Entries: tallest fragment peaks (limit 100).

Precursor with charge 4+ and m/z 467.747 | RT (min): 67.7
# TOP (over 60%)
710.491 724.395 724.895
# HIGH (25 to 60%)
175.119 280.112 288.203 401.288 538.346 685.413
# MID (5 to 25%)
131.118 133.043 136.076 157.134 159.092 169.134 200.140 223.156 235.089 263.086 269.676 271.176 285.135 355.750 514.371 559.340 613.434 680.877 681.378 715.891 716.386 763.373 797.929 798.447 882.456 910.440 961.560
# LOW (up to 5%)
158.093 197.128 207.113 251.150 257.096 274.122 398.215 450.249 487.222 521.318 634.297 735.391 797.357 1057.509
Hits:
1) LC[Carbamidomethyl]FSQDRYIFHILR: near certain, 99%
Modified residues: carbamidomethylation on C2
Formula: C86H130N24O21S
Calculated mass: 1866.9563 Da
Intensity explained: 62%
What each peak is: 133.043 Imm-C(cam), 136.076 Imm-Y, 158.093 y1-NH3, 175.119 y1, 223.156 int HI-CO, 251.150 int HI, 269.676 y4++, 271.176 y2-NH3, 274.122 b2, 285.135 int FH, 288.203 y2, 401.288 y3, 521.318 y4-NH3, 538.346 y4, 559.340 y8++, 680.877 y10++, 681.378 y10++ M+1, 685.413 y5, 724.395 y11++, 724.895 y11++ M+1, 797.929 y12++, 961.560 y7

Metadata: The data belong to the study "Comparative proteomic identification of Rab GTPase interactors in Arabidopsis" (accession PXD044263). Source species: Arabidopsis thaliana. Sample details: strain: Col-0; material: roots; treatment: naphthyl acetic acid; dose: 5 µM; time: 3 days after treatment (17 days growth); medium: 0.3x Murashige and Skoog, 1% sucrose, liquid; extract: anti-GFP co-immunoprecipitation of crosslinked microsomes. Digestion enzyme: trypsin. Analysis was carried out on Q Exactive.